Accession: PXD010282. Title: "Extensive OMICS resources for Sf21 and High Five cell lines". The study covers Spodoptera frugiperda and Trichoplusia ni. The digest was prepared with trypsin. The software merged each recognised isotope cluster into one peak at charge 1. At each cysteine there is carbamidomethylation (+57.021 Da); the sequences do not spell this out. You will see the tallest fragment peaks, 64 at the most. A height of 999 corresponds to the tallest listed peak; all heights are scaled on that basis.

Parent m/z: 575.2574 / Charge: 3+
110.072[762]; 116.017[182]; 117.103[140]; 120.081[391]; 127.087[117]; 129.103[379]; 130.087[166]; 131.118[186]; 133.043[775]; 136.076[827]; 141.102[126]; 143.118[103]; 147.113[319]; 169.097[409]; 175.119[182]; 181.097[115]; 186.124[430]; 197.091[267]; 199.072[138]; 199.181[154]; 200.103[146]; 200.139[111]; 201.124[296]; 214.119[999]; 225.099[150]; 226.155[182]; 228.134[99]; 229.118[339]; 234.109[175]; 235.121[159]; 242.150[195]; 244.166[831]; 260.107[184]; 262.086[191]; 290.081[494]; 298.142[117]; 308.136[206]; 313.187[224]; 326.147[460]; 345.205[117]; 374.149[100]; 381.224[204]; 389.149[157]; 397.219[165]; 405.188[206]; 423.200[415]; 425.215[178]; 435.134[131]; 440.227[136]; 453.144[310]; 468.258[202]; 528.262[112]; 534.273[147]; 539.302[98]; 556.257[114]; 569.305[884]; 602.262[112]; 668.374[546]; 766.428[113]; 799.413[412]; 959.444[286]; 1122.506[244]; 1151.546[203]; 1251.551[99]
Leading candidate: VNVCEYCMVTSHPK
Confidence in the match: confident, 99%
Bonds covered: 12 of 13
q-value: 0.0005
Protein's organism: Spodoptera frugiperda
Order taken from the database: V1-N2
Interpreted peaks:
147.113: y(1)+
244.166: y(2)+
381.224: y(3)+
468.258: y(4)+
569.305: y(5)+
668.374: y(6)+
799.413: y(7)+
959.444: y(8)+
1122.506: y(9)+
1251.551: y(10)+
214.119: b(2)+
313.187: b(3)+
602.262: b(5)+
129.103: y(1)-H2O+
130.087: y(1)-NH3+
226.155: y(2)-H2O+
197.091: b(2)-NH3+
186.124: a(2)+
201.124: internal VT
225.099: internal SH
235.121: internal HP
260.107: internal VC
262.086: internal CE-CO
290.081: internal CE
308.136: internal TSH-H2O
326.147: internal TSH
374.149: internal NVC
389.149: internal VCE
423.200: internal TSHP
425.215: internal VTSH
435.134: internal CEY-H2O
453.144: internal CEY
110.072: imm H
133.043: imm C(cam)
136.076: imm Y